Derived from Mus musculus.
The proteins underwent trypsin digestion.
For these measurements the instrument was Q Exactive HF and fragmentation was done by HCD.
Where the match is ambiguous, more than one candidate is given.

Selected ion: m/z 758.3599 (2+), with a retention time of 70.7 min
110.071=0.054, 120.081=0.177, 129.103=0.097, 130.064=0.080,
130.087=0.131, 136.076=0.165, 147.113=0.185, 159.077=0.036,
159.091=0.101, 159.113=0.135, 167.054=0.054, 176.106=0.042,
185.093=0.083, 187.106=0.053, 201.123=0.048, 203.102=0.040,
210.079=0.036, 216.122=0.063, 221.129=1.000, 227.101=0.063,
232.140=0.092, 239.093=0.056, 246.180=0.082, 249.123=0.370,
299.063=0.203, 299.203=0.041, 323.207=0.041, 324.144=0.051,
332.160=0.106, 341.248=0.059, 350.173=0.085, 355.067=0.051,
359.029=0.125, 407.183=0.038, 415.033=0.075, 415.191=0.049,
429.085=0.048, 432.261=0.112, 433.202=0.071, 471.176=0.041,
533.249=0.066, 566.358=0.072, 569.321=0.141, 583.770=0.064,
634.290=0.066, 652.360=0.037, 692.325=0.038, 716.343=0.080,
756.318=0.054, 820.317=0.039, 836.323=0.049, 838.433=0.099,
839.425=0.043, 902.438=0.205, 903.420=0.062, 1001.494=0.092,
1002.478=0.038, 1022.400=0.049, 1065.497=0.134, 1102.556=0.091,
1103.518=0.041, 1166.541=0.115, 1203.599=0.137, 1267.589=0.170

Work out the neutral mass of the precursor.
1514.705 Da, calculated as (m/z − 1.00728) × 2.

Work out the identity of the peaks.
| m/z | ion |
|---|---|
| 110.071 | Imm-H |
| 120.081 | Imm-F |
| 129.103 | y1-H2O |
| 130.087 | y1-NH3 |
| 136.076 | Imm-Y |
| 147.113 | y1 |
| 159.091 | Imm-W |
| 185.093 | TT-H2O internal |
| 203.102 | TT internal |
| 221.129 | a2 |
| 246.180 | y2 |
| 249.123 | b2 |
| 324.144 | HW internal |
| 332.160 | b3-H2O |
| 350.173 | b3 |
| 432.261 | y3 |
| 433.202 | b4-H2O |
| 471.176 | WM(ox)H internal |
| 533.249 | y7(2+) |
| 569.321 | y4 |
| 583.770 | y8(2+) |
| 634.290 | y9(2+) |
| 652.360 | y5-CH4SO |
| 716.343 | y5 |
| 838.433 | y6-CH4SO |
| 902.438 | y6 |
| 1001.494 | y7-CH4SO |
| 1065.497 | y7 |
| 1166.541 | y8 |
| 1203.599 | y9-CH4SO |
| 1267.589 | y9 |

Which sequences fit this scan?
TFTTYWM(ox)HWVK
How sure: firm
Lower-ranked matches: none close

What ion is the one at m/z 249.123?
mz=249.123; ion=b2; description=the first 2 residues (TF), charge 1+

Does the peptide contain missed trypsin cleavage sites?
There are none.

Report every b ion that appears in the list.
b2 and b3.